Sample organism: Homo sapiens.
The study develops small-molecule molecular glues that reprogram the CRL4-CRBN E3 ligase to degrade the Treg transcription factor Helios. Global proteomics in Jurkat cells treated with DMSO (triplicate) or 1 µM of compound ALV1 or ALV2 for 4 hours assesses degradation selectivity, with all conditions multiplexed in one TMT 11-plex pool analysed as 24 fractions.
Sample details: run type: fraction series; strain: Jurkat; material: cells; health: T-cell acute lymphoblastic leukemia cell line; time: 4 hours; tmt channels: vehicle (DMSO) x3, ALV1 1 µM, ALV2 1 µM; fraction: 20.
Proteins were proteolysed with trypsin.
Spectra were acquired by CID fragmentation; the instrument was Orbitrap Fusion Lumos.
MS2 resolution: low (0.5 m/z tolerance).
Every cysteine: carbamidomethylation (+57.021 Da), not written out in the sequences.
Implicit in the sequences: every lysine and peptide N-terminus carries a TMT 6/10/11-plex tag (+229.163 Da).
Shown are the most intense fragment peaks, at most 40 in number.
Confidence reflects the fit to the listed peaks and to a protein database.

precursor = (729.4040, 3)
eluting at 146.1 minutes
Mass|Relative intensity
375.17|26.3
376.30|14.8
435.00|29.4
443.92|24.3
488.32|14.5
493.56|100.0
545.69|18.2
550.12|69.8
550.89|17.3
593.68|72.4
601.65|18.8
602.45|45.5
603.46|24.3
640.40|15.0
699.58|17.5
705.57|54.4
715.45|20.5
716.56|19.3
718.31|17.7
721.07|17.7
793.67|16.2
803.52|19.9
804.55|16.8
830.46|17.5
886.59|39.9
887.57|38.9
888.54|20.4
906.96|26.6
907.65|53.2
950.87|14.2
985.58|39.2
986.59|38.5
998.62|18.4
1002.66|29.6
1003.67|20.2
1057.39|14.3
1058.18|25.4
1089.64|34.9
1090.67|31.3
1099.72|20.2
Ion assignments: 375.17 [y3 +SLR], 488.32 [y4 +L], 602.45 [y5 +N], 715.45 [y6 +I], 830.46 [y7 +D], 887.57 [y8 +G], 601.65 [y11++ +ISN], 950.87 [y18++], 886.59 [b7], 985.58 [b8 +V], 550.12 [b9++ +I], 593.68 [b10++ +S], 888.54 [y8 isotope]
Hits:
1) GVAENSVVISNGDINLSLR, probability 0.99
Modifications: only the fixed ones
Formula: C90[13C]4H161N26[15N]O32
Monoisotopic mass: 2185.1906 Da
Precursor error: -0.2 ppm
Intensity explained: 37%
Cleavages seen: 11 of 18
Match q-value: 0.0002
Protein: Coilin (COIL, P38432)